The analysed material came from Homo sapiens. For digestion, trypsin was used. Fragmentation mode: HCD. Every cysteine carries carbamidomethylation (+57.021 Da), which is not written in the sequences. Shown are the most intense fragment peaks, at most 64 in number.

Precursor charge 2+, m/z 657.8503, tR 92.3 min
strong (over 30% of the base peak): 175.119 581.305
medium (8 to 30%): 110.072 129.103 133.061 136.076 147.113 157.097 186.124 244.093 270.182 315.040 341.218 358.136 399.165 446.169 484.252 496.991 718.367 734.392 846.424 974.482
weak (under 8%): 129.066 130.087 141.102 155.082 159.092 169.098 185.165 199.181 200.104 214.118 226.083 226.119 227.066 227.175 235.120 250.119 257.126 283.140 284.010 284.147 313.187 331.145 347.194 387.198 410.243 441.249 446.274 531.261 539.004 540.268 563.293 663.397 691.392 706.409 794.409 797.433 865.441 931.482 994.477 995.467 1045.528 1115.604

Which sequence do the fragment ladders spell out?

The precursor m/z of 657.8503 at charge 2+ translates to a neutral mass of 1313.686 Da.

y ions in order from the C-terminus, measured from water plus a proton (19.018):
y1 175.119: +156.101 = R
y3 387.198: +212.079 = a gap, perhaps D + P
y4 484.252: +97.054 = P
y5 581.305: +97.053 = P
y6 718.367: +137.062 = H
y7 846.424: +128.057 = Q
y8 974.482: +128.058 = Q
y9 1045.528: +71.046 = A
Last y ion to MH+: 269.17 = a gap, perhaps L/I + R

We read the b series from the N-terminus, starting from a proton (1.007):
b? 157.097: +156.090 = a gap, perhaps R, or G + V
b? 270.182: +113.085 = L/I
b? 341.218: +71.036 = A
b? 734.392: +393.174 = a stretch of undetermined residues

Reading, N- to C-terminus: [156.090 Da]LAQQHPP[212.079 Da]R (unresolved stretches are given as masses). L = Leu or Ile.

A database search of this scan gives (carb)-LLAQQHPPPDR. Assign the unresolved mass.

156.090 = (carb)-L (calculated 156.090)
212.079 = PD (calculated 212.080)
Whole peptide: calculated 1313.684 Da, measured 1313.686.

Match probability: 99%
Fragment matches:
- 581.305: y5
- 175.119: y1
- 270.182: b2
- 484.252: y4
- 157.097: b1
- 718.367: y6
- 129.103: a1
- 341.218: b3
- 110.072: H immonium
- 734.392: b6
- 846.424: y7
- 974.482: y8
- 563.293: y5-18
- 313.187: internal LAQ
- 1045.528: y9
- 387.198: y3
- 200.104: internal AQ
- 257.126: internal QQ
- 235.120: internal HP
- 441.249: internal LAQQ